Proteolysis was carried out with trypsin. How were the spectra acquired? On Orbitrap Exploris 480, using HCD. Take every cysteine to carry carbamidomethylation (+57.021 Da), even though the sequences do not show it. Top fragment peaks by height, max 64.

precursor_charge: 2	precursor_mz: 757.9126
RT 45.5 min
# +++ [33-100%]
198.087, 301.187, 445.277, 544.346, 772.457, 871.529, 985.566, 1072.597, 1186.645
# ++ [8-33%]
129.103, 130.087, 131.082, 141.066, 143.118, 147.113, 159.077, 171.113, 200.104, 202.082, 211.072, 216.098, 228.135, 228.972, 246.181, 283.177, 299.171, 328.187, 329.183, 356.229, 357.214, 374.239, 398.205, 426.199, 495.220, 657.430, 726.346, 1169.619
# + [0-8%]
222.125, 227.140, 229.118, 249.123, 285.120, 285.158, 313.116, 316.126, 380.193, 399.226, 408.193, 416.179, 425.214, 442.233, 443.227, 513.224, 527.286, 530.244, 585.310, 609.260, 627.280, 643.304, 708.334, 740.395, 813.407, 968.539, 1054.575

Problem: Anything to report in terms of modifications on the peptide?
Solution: No.

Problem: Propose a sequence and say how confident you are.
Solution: {"GTGLNSNVDIVAQVK": "99%"}

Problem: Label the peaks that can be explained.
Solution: 129.10 -> y1-H2O, 130.09 -> y1-NH3, 131.08 -> a2, 141.07 -> b2-H2O, 143.12 -> internal GL-CO, 147.11 -> y1, 159.08 -> b2, 171.11 -> internal GL, 198.09 -> b3-H2O, 200.10 -> internal AQ, 202.08 -> internal NS, 216.10 -> b3, 228.14 -> internal LN, 229.12 -> internal DI, 246.18 -> y2, 285.16 -> internal GLN, 299.17 -> internal VAQ, 301.19 -> a4, 316.13 -> internal NSN, 328.19 -> internal VDI, 329.18 -> b4, 356.23 -> y3-H2O, 357.21 -> y3-NH3, 374.24 -> y3, 399.23 -> internal DIVA, 416.18 -> internal SNVD, 425.21 -> b5-H2O, 426.20 -> b5-NH3, 442.23 -> internal NVDI, 443.23 -> b5, 445.28 -> y4, 513.22 -> b6-NH3, 544.35 -> y5, 585.31 -> y11-NH3^2, 627.28 -> b7-NH3, 657.43 -> y6, 726.35 -> b8-NH3, 772.46 -> y7, 871.53 -> y8, 968.54 -> y9-NH3, 985.57 -> y9, 1072.60 -> y10, 1169.62 -> y11-NH3, 1186.65 -> y11

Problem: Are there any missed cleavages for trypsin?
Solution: No missed cleavages.

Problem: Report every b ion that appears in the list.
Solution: b2, b3, b4 and b5.